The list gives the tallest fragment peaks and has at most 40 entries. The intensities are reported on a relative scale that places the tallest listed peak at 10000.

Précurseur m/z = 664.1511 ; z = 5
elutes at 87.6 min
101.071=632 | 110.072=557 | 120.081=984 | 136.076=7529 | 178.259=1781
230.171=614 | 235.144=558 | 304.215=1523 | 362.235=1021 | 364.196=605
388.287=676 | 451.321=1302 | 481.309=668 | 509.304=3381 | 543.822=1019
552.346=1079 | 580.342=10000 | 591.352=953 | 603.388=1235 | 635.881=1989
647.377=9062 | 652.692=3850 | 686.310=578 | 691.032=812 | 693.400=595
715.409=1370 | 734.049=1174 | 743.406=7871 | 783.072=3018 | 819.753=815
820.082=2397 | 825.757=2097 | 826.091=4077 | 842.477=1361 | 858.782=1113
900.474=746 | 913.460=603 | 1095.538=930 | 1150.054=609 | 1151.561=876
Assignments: 451.321 y1, 304.215 y2²⁺, 543.822 y6²⁺, 635.881 y8²⁺, 693.400 y9²⁺, 652.692 y14³⁺, 691.032 y15³⁺, 734.049 y16³⁺, 783.072 y17³⁺, 825.757 y18³⁺, 858.782 y19³⁺, 362.235 b1, 509.304 b2, 580.342 b3, 743.406 b4, 842.477 b5, 481.309 a2, 552.346 a3, 715.409 a4, 101.071 Imm-Q, 110.072 Imm-H, 120.081 Imm-F, 136.076 Imm-Y, 826.091 y18³⁺ 13C
Suggested sequence: [+304.2071]-GFAYVQFEDVRDAEDALHNLDRK[+304.2071] (confidence 99%)
Formula: C135[13C]14H228N36[15N]4O45
Precursor mass error: +1.7 ppm
Matched intensity: 72%
Backbone bonds with an ion: 14 of 22
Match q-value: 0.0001
Species: Mus musculus
Order taken from the database: V10-E14, A16-L17, H18-D21

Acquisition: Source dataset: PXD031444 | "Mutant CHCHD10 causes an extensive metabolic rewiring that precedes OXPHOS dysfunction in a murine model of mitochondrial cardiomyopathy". Species sampled: Mus musculus. Sample conditions: material: heart. Protein digestion was performed with trypsin. Data were collected with HCD fragmentation on Orbitrap Fusion Lumos.